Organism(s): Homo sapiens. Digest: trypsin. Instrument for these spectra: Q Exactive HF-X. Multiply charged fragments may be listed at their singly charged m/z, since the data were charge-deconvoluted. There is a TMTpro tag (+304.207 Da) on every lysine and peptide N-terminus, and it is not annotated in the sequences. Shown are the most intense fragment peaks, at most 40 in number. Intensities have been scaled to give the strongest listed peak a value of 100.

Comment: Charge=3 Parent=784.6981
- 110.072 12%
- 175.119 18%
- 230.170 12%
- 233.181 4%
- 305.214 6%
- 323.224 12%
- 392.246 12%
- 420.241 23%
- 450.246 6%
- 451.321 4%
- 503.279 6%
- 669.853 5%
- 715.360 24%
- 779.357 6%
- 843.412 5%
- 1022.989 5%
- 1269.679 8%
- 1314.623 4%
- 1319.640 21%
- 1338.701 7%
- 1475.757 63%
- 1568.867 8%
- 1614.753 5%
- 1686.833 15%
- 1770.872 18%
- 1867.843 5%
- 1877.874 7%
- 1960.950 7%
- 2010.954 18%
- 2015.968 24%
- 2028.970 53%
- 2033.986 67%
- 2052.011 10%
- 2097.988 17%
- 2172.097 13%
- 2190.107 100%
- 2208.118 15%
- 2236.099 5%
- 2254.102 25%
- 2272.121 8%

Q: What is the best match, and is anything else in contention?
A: DM[Oxidation]PDHS[Phospho]EEKEQFR [confident]

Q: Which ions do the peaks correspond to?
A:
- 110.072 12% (immonium H)
- 175.119 18% (y1)
- 230.170 12% (?)
- 233.181 4% (?)
- 305.214 6% (cleaved tag)
- 323.224 12% (?)
- 392.246 12% (a1)
- 420.241 23% (b1)
- 450.246 6% (y3)
- 451.321 4% (?)
- 503.279 6% (b2-CH4SO)
- 669.853 5% (y8-H3PO4++)
- 715.360 24% (b4-CH4SO)
- 779.357 6% (b4)
- 843.412 5% (?)
- 1022.989 5% (?)
- 1269.679 8% (y7)
- 1314.623 4% (?)
- 1319.640 21% (?)
- 1338.701 7% (y8-H3PO4)
- 1475.757 63% (y9-H3PO4)
- 1568.867 8% (?)
- 1614.753 5% (?)
- 1686.833 15% (?)
- 1770.872 18% (?)
- 1867.843 5% (?)
- 1877.874 7% (?)
- 1960.950 7% (?)
- 2010.954 18% (?)
- 2015.968 24% (?)
- 2028.970 53% (?)
- 2033.986 67% (?)
- 2052.011 10% (?)
- 2097.988 17% (?)
- 2172.097 13% (?)
- 2190.107 100% (?)
- 2208.118 15% (?)
- 2236.099 5% (?)
- 2254.102 25% (?)
- 2272.121 8% (?)